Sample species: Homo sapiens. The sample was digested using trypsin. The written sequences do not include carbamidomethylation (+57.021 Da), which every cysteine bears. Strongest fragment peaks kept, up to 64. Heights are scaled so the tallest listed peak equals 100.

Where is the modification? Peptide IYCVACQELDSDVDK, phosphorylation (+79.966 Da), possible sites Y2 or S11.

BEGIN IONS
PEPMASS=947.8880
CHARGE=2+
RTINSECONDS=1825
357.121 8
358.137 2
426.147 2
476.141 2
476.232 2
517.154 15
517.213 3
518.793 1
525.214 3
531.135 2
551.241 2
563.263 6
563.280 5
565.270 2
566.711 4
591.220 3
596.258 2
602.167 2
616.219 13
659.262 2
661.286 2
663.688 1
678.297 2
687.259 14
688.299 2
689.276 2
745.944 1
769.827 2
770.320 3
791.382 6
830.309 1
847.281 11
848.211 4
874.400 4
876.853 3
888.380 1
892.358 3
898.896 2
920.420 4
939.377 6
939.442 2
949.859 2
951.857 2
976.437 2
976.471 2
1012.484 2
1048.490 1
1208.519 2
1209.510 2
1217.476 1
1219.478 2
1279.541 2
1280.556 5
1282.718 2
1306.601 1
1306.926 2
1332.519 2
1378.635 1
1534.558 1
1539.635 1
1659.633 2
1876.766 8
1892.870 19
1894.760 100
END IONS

The site that agrees with b3 at 517.154, b4 at 616.219 and b5 at 687.259 is Y2 and not S11. Y2 carries the modification: IY[Phospho]CVACQELDSDVDK.

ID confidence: very strong, 99%
What each peak is: b2 357.12; y4 476.23; b3 517.15; y5 563.26; b4 616.22; a5 659.26; y6 678.30; b5 687.26; y13²⁺ 769.83; y7 791.38; b6 847.28; p-H3PO4²⁺ 898.90; y8 920.42; p-NH3²⁺ 939.38; y9 1048.49; y10 1208.52; b9 1217.48; y11 1279.54; b10 1332.52; y12 1378.64; b12 1534.56; p 1894.76